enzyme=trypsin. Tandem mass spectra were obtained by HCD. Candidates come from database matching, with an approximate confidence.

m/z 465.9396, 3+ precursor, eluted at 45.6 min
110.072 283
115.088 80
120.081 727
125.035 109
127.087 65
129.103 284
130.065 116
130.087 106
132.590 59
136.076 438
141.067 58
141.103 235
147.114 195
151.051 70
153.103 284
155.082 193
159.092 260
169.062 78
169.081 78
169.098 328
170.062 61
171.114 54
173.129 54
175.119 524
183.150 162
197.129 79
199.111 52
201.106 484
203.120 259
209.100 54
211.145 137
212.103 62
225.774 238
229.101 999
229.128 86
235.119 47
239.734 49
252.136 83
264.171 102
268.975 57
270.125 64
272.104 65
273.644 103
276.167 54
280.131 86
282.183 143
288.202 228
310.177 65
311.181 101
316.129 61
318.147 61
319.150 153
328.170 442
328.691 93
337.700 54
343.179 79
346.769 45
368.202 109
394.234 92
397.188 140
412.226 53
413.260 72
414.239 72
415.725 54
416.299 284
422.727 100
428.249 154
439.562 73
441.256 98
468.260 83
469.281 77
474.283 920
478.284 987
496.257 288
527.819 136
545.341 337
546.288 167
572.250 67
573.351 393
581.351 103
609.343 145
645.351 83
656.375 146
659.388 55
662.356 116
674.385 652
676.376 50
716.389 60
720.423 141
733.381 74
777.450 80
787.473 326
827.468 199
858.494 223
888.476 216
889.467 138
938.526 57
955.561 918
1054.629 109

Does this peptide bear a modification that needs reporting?
No, nothing to report.

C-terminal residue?
Residue: lysine (K).

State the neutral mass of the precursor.
Multiplying (m/z − 1.00728) by 3 gives a neutral mass of 1394.797 Da.

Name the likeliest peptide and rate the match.
LPMVPALEELRK
Chance of being right: 99%

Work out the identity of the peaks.
- 478.284: y8++
- 955.561: y8
- 674.385: y5
- 328.170: int(PMV)
- 545.341: y4
- 787.473: y6
- 496.257: int(PMVPA)
- 129.103: y1-H2O
- 416.299: y3
- 147.114: y1
- 183.150: a2
- 428.249: y11+++
- 656.375: y5-H2O
- 609.343: b6
- 282.183: int(PAL)
- 211.145: b2
- 527.819: y9++
- 1054.629: y9
- 130.087: y1-NH3
- 581.351: a6
- 264.171: y4-H2O++
- 441.256: b4
- 328.691: y5-H2O++
- 394.234: y6++
- 469.281: y8-H2O++
- 413.260: a4
- 938.526: y8-NH3
- 337.700: y5++